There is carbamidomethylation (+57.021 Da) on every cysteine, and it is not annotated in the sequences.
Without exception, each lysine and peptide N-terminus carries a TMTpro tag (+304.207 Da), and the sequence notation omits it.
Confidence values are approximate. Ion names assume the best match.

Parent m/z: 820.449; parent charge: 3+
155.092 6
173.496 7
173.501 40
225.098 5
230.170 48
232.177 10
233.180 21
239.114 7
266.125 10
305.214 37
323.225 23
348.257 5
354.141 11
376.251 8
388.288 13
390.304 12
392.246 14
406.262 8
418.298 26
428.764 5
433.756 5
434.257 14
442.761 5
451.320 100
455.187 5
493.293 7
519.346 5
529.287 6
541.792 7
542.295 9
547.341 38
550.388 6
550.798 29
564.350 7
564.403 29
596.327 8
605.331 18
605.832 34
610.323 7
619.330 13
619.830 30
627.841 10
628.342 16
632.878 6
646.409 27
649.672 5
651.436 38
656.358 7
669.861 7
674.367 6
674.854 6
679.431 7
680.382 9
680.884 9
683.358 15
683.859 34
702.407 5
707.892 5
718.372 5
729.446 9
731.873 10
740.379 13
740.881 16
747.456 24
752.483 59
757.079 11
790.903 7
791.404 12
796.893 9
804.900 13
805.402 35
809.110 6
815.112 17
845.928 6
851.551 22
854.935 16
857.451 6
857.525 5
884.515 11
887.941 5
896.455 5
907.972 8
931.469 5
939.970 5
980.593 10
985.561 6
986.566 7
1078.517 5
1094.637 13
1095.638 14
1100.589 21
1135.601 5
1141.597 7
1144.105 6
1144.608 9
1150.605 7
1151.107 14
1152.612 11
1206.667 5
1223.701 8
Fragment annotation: internal TH 239.114, internal HQ 266.125, intact tag 305.214, internal HTD 354.141, a1 390.304, b1 418.298, b5-H2O^2 433.756, b5^2 442.761, y1 451.320, internal THTD 455.187, a2 519.346, b7-H2O^2 541.792, b7-H2O^2 iso1 542.295, b2 547.341, b7^2 550.798, y2 564.403, b8-H2O^2 610.323, b8^2 619.330, b3 646.409, y3 651.436, y9^2 680.382, y9^2 iso1 680.884, b9^2 683.358, b4-H2O 729.446, b10^2 740.379, b10^2 iso1 740.881, b4 747.456, y4 752.483, b11^2 804.900, b12-NH3^2 845.928, y5 851.551, b5 884.515, y6 980.593, b6 985.561, b6 iso1 986.566, y7 1094.637, y7 iso1 1095.638, b7 1100.589
Peptide candidates:
- LEVTHTDHQNEVTSLK: 99%
Molecular formula: C94[13C]14H177N25[15N]4O35
Calculated monoisotopic mass: 2458.3313 Da
Intensity explained: 50%
Bond coverage: 15 of 15
Observed mass: 2458.325 Da

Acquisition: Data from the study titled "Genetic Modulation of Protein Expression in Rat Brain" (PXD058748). The sample under study is from Rattus norvegicus. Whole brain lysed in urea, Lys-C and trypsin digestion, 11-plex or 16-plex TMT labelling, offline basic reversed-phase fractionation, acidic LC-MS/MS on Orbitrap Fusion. Sample details: material: whole brain. Protease: trypsin. How were the spectra acquired? On Orbitrap Fusion, using HCD.